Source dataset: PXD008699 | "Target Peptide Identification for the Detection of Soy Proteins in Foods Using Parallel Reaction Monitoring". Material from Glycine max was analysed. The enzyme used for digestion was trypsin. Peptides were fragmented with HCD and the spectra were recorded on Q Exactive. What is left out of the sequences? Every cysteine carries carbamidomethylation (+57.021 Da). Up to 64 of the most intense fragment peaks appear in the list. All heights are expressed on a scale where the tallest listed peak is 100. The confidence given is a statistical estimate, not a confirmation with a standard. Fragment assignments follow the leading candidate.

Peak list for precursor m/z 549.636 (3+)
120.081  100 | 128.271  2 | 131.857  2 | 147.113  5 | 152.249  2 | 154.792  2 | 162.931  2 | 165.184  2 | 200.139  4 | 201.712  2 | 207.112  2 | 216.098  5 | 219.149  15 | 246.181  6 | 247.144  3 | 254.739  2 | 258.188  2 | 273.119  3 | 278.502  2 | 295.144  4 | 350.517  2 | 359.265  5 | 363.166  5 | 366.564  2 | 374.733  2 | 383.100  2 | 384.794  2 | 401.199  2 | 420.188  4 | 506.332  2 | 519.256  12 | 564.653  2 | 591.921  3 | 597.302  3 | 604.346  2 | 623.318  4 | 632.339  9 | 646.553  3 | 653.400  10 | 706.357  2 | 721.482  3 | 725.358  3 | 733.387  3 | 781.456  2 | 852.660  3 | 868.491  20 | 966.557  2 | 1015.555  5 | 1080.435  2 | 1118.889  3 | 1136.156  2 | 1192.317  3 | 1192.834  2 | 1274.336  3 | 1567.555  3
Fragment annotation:
y1: 147.113
y2: 246.181
y3: 359.265
y4: 506.332
y5: 653.400
y6: 781.456
y7: 868.491
y8: 1015.555
b2: 247.144
b5: 519.256
b6: 632.339
a2: 219.149
a6: 604.346
int. TN: 216.098
int. GTN: 273.119
int. FF: 295.144
int. FSQ: 363.166
int. FGTN: 420.188
immonium F: 120.081
Best candidate: VFGTNIFSQFFLVK - very high
Mods: none | Molecular formula: C82H119N17O19 | Explained intensity: 71% | Backbone bonds with an ion: 10 of 13 | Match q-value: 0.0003 | Protein match: Uncharacterized protein (LOC100809384, A0A0R0J965) | Organism: Glycine max